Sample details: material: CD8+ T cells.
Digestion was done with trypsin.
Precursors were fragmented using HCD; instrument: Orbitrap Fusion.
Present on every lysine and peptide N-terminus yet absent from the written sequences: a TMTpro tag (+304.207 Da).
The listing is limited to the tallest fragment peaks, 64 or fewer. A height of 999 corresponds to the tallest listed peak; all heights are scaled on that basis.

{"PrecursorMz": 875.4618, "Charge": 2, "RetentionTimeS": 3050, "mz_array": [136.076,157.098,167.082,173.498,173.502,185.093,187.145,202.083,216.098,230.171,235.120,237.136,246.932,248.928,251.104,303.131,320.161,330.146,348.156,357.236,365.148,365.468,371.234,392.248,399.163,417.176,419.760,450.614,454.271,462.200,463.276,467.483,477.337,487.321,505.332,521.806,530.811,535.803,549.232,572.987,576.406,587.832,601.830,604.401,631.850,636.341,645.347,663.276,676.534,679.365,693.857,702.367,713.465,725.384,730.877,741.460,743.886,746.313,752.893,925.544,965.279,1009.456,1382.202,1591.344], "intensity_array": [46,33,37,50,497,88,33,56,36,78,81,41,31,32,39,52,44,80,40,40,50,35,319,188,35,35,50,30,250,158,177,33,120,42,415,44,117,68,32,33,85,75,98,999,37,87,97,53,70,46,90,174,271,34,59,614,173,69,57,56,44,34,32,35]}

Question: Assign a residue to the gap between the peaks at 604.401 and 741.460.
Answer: A gap of 137.059 fits histidine (H), residue mass 137.059.

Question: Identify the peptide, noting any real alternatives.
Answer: SIVHPSYNSNTLN - firm

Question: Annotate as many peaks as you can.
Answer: y9 1009.456 | b1 392.248 | b2 505.332 | b3 604.401 | b4 741.460 | b6 925.544 | b6 2+ 463.276 | b8 2+ 601.830 | b9 2+ 645.347 | b10 2+ 702.367 | b11 2+ 752.893 | b2-H2O 487.321 | b6-H2O 2+ 454.271 | b7-H2O 2+ 535.803 | b9-H2O 2+ 636.341 | b10-NH3 2+ 693.857 | b11-H2O 2+ 743.886 | a2 477.337 | a3 576.406 | a4 713.465 | int. PS-CO 157.098 | int. PS-H2O 167.082 | int. PS 185.093 | int. NS 202.083 | int. NT 216.098 | int. HP 235.120 | int. VH 237.136 | int. SY 251.104 | int. SNT 303.131 | int. PSY-H2O 330.146 | int. PSY 348.156 | int. SYN 365.148 | int. NSNT 417.176 | int. PSYN 462.200 | int. PSYNS 549.232 | int. PSYNSN 663.276 | Imm-Y 136.076

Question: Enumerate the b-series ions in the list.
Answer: b1, b2, b3, b4, b6, b8, b9, b10 and b11.

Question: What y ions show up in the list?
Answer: y9.

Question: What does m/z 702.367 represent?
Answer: The ion b10 2+ accounts for m/z 702.367: the first 10 residues (SIVHPSYNSN), charge 2+.

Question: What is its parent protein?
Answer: Serine protease 1 (PRSS1, P00760, Bos taurus), residues 93 to 105.